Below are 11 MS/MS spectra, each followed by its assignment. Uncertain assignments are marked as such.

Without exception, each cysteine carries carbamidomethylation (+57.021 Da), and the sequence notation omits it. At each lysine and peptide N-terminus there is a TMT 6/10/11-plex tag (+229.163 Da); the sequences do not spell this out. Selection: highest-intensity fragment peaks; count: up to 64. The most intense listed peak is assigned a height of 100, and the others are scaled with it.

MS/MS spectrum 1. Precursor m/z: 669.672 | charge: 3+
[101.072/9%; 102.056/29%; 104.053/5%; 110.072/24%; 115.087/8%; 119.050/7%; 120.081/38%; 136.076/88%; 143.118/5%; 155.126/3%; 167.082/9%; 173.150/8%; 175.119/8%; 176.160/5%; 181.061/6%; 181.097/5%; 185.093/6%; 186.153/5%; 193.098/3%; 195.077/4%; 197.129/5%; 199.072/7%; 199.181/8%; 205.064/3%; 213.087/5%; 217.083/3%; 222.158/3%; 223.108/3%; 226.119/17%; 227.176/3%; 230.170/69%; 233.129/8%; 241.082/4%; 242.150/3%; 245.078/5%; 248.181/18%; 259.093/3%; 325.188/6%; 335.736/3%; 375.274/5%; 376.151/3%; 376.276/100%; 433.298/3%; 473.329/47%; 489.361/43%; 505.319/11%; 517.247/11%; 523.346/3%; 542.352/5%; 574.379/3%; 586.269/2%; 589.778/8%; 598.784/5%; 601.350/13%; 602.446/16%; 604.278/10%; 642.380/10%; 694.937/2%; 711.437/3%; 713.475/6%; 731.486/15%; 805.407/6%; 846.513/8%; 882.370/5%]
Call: no confident match

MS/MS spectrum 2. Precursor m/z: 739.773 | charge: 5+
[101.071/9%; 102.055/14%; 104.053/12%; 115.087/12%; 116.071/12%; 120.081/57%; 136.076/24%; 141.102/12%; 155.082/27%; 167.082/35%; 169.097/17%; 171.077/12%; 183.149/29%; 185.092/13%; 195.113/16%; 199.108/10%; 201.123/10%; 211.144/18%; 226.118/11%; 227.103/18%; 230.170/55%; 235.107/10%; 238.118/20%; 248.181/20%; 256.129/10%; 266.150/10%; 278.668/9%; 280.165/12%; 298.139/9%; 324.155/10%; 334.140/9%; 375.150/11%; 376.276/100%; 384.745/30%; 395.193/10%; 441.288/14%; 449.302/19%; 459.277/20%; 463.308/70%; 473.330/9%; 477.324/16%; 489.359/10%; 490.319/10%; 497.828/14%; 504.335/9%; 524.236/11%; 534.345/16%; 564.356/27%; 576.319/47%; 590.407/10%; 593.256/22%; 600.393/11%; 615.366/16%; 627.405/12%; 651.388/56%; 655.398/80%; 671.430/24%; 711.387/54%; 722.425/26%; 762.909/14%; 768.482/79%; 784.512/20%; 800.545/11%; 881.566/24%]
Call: none found

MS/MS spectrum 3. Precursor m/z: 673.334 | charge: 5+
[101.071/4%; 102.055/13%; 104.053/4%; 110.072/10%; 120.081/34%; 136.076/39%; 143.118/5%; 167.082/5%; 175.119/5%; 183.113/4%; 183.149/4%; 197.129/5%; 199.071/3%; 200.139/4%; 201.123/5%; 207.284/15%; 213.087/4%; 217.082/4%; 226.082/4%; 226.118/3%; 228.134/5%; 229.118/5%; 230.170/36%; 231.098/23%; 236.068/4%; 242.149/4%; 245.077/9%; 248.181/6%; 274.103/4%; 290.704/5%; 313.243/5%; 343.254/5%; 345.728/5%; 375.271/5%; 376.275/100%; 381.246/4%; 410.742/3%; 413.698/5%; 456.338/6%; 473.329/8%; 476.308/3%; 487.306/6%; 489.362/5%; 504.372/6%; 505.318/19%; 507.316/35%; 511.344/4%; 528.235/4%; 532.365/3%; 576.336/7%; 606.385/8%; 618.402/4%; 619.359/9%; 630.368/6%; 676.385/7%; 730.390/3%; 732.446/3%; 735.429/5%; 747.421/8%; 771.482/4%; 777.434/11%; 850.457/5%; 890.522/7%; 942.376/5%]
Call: unidentified

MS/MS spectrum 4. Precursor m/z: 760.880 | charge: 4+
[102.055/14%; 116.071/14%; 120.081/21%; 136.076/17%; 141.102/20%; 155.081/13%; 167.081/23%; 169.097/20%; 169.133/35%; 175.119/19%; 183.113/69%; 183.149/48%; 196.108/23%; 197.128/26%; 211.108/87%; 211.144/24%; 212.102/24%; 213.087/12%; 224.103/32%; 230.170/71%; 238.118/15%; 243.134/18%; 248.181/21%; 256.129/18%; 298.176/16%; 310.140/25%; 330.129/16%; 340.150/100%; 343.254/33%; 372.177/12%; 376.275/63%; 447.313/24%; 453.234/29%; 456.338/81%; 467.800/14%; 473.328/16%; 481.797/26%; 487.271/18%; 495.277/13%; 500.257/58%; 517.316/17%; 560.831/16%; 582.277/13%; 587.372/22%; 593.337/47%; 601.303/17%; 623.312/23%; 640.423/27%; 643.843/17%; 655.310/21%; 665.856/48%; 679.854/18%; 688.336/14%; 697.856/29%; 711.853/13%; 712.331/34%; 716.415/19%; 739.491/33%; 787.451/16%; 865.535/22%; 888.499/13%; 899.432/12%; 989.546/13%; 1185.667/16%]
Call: not identified

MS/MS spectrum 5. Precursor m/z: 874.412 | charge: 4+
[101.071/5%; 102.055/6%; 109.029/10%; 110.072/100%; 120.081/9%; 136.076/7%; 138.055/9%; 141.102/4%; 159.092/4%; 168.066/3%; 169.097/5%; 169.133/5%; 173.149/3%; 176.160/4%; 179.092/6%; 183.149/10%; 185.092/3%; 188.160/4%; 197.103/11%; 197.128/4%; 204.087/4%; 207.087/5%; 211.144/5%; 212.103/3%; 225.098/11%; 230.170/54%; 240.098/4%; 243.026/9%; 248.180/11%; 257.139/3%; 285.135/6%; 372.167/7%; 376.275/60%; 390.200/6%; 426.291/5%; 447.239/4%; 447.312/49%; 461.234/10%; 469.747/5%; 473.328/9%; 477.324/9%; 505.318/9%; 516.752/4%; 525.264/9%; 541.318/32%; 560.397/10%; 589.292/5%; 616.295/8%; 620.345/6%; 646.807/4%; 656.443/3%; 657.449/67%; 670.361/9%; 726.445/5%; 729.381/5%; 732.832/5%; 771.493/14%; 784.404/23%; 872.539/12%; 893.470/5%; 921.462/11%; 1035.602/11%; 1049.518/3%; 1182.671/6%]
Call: none found

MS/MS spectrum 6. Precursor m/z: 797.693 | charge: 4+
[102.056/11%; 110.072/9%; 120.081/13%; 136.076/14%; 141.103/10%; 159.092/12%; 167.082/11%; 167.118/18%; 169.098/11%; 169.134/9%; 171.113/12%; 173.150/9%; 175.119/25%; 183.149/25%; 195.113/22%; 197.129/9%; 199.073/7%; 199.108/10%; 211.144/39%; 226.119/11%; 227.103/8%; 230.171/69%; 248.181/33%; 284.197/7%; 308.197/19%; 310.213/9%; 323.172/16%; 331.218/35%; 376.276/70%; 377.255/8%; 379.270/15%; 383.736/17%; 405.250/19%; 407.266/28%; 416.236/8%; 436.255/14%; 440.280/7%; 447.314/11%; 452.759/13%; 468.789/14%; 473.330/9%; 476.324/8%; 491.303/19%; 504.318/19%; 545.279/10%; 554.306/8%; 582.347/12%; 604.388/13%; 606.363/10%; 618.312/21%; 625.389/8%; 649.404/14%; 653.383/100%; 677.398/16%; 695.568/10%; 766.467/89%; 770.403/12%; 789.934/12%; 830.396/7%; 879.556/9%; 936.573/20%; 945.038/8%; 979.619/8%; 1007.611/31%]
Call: none found

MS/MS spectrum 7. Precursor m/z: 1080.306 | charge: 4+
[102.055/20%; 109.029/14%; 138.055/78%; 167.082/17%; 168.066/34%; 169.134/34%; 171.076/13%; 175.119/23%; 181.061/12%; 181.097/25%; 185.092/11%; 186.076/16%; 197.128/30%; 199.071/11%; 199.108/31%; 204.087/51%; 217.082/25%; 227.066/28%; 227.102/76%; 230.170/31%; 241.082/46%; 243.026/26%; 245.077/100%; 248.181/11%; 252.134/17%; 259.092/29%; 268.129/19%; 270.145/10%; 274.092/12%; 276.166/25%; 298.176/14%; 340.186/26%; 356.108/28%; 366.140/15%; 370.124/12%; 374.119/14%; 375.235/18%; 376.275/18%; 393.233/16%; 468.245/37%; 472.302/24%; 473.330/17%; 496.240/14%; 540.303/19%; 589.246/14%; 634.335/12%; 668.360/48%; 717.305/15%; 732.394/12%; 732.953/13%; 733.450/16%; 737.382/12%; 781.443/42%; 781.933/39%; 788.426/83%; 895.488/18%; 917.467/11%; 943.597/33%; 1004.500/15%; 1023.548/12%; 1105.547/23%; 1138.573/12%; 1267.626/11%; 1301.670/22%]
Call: no confident match

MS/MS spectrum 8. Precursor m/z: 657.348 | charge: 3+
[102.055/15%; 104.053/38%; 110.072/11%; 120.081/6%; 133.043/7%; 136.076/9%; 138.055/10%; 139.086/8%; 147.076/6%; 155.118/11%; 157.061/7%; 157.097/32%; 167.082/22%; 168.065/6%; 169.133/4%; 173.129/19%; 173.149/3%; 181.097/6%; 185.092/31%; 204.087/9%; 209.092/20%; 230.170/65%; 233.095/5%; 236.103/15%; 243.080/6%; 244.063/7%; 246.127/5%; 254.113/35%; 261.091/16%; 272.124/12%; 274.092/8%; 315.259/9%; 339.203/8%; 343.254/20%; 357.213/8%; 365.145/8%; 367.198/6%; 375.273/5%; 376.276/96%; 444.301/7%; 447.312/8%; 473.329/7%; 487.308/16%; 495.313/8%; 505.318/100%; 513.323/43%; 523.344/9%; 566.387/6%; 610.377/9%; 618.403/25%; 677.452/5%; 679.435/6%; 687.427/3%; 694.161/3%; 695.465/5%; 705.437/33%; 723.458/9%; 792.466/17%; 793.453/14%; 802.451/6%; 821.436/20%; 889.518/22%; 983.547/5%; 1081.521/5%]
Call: ITS[Phospho]PLMEPSSIEK
ID confidence: confident
Elemental formula: C78[13C]8H147N16[15N]2O29PS
Ion assignments:
* 102.06 = imm E
* 104.05 = imm M
* 157.10 = internal PS-28
* 167.08 = internal PS-18
* 185.09 = internal PS
* 230.17 = intact tag
* 233.10 = internal ME-28
* 243.08 = internal ME-18
* 254.11 = internal PSS-18
* 261.09 = internal ME
* 272.12 = internal PSS
* 315.26 = a1
* 343.25 = b1
* 376.28 = y1
* 444.30 = b2
* 487.31 = y2-18
* 505.32 = y2
* 513.32 = b3-98
* 610.38 = b4-98
* 618.40 = y3
* 687.43 = y4-18
* 705.44 = y4
* 723.46 = b5-98
* 792.47 = y5
* 793.45 = a5
* 821.44 = b5
* 889.52 = y6
* 983.55 = b7-98
* 1081.52 = b7

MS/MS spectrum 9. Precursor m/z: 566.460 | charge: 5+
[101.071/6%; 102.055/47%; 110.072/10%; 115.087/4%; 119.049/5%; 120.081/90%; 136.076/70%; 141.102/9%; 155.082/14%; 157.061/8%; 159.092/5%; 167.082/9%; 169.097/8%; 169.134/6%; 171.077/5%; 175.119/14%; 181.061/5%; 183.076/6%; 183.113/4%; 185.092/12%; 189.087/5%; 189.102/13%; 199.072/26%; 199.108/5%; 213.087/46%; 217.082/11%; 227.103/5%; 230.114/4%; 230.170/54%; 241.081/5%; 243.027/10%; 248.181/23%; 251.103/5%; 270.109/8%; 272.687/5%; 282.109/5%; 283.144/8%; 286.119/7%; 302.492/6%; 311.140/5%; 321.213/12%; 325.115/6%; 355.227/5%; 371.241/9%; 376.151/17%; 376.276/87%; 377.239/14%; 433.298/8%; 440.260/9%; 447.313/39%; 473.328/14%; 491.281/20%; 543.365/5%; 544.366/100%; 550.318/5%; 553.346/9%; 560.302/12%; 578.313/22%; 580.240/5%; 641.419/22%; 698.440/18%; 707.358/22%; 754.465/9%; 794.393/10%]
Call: unknown

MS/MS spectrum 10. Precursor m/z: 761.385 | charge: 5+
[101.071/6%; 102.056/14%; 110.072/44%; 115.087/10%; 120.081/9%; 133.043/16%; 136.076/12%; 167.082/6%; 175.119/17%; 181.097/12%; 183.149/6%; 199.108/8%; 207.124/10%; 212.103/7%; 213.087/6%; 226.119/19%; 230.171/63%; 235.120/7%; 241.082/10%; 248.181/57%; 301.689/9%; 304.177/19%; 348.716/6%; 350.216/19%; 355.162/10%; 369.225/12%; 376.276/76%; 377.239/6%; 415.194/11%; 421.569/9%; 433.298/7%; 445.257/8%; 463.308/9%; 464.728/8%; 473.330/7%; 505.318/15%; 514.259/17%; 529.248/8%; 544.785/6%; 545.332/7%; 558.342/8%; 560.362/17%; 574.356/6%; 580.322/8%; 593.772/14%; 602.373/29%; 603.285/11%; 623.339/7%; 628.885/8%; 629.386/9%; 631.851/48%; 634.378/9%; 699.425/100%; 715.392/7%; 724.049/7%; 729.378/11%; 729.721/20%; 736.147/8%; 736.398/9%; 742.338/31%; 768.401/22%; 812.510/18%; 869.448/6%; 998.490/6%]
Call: no confident match

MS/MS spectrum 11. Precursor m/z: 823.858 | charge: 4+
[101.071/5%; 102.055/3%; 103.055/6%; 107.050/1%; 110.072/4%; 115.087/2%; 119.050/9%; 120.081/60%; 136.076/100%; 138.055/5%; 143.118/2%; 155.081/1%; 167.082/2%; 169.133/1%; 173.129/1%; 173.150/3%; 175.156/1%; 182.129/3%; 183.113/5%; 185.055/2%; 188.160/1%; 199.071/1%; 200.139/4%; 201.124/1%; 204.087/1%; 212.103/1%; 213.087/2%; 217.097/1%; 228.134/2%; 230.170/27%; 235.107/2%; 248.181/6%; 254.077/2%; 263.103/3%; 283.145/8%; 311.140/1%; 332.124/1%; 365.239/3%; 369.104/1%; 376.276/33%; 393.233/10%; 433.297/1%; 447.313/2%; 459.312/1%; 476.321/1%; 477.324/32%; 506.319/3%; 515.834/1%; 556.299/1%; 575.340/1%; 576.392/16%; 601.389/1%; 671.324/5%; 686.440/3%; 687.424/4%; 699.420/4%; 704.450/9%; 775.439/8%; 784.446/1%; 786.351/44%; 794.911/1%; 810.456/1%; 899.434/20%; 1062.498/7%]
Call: none found

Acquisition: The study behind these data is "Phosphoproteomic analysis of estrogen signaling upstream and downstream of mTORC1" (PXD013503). Organism: Homo sapiens. The study examines how estrogen signaling in breast cancer cells acts upstream and downstream of mTORC1 by comparing phosphoproteomes of cells treated with estrogen alone or with estrogen plus the mTOR inhibitor rapamycin. The samples were TMT-labelled and pooled, and each run holds all conditions mixed. Source instrument: Q Exactive.